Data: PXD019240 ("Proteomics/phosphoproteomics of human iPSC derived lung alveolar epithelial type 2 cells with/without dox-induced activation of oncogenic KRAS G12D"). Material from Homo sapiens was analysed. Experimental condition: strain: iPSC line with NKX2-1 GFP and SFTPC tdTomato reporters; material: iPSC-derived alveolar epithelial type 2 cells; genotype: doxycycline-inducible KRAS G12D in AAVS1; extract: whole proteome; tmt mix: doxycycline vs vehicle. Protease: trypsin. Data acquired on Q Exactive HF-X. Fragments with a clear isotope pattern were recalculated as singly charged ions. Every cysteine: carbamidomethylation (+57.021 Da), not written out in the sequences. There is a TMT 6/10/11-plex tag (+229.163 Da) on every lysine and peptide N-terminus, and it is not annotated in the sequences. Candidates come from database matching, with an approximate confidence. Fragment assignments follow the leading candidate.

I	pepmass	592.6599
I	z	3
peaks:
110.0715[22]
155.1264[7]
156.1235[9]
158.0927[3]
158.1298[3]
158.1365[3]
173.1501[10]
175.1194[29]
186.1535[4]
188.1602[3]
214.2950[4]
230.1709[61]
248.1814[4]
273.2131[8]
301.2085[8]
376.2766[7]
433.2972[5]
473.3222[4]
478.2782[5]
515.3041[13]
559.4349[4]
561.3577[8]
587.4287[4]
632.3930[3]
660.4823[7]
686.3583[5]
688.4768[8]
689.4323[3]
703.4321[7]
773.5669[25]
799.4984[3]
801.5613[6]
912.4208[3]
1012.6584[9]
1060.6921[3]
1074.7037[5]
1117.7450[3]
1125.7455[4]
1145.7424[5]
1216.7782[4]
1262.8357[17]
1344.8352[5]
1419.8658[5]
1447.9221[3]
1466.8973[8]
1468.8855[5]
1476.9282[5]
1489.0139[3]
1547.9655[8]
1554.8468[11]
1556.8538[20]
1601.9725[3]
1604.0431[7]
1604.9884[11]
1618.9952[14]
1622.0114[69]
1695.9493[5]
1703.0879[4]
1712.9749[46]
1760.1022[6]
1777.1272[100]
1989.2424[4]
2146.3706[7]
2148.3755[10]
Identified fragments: 175.1194 = y1 +R, 587.4287 = b1 +K, 688.4768 = b2 +T, 801.5613 = b3 +I, 158.0927 = y1-NH3, 1012.6584 = b5-CH4SO, 1125.7455 = b6-CH4SO, 559.4349 = a1, 660.4823 = a2, 773.5669 = a3, 110.0715 = Imm-H, 230.1709 = cleaved tag
Possible peptides:
* KTIM[Oxidation]QLCHDR (0.90)
Precursor mass error: -0.5 ppm
Intensity explained: 26%
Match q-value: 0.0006
From protein: DNA-directed RNA polymerases I, II, and III subunit RPABC1 (POLR2E, P19388)
Position in protein: 15-24
Organism: Homo sapiens
Measured neutral mass: 1774.958 Da